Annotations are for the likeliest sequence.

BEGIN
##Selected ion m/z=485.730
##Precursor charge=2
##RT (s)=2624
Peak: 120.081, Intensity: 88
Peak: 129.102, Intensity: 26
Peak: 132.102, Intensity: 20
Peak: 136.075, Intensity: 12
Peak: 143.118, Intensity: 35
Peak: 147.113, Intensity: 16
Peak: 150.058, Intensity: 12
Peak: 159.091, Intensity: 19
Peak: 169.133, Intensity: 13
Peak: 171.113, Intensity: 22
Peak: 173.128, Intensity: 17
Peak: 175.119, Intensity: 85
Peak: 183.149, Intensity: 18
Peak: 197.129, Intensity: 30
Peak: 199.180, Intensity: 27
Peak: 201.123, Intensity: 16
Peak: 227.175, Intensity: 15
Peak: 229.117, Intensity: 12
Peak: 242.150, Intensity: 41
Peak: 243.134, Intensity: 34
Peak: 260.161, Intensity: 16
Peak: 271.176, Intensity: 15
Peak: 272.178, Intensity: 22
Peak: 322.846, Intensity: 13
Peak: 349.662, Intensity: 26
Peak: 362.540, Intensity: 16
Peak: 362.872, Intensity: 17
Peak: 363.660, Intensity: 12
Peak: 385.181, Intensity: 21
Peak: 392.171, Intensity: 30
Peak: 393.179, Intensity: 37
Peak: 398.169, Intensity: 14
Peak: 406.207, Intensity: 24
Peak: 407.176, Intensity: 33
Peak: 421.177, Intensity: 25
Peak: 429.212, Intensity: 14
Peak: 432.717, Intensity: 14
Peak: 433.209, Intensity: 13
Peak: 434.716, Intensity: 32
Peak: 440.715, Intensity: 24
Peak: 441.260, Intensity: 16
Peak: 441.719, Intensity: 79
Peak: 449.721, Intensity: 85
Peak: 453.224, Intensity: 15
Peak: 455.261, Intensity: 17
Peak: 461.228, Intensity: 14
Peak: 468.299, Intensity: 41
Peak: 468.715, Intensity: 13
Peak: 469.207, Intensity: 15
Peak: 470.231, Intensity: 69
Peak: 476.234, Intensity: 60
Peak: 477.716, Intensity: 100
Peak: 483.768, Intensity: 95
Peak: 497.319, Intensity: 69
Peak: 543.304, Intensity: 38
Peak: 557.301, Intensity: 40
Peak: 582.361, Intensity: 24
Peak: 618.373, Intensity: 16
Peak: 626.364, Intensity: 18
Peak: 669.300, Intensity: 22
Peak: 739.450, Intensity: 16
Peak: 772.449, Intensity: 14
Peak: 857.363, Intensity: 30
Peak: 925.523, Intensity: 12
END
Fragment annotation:
m/z 175.119: y1+ +R
m/z 453.224: y3+ +MF
m/z 669.300: y5+ +TD
m/z 857.363: y7+ +GM
m/z 171.113: b2+ +LG
m/z 143.118: a2+
m/z 120.081: Imm-F
Rank 1: LGMTDMFR
Confidence in the match: 0.55

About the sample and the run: Source organism: Homo sapiens. Proteins were subjected to digestion with trypsin. Acquisition details: instrument Q Exactive HF, fragmentation HCD.